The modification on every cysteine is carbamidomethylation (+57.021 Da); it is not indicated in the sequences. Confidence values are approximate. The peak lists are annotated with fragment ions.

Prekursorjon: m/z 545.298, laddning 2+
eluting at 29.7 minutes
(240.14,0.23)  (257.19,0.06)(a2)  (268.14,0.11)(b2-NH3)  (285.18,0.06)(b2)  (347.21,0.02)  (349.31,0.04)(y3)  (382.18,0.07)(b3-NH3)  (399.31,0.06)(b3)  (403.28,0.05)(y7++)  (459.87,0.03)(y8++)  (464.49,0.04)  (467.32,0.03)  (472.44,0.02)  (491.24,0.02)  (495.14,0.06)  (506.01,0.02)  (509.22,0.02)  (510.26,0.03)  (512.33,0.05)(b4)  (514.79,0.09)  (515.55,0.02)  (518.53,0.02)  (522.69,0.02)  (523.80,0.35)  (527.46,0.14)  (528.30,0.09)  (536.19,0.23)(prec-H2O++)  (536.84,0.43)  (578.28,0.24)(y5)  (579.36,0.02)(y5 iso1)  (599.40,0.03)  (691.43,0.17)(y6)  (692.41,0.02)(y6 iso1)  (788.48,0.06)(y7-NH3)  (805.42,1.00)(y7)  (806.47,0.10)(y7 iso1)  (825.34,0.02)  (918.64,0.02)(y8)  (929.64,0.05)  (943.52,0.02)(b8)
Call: K[Carbamyl]ININDTTK, uncertain, 50%; else [Carbamyl]-KININDTTK, outside chance, 35%
The site of the modification is ambiguous.
Observed mass: 1088.581 Da

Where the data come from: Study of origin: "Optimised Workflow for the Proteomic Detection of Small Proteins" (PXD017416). The biological material was derived from Bacillus subtilis subsp. subtilis str. 168. Digestion of the proteins employed trypsin. Fragmentation was carried out by CID. Fragment m/z values are accurate only to about 0.5.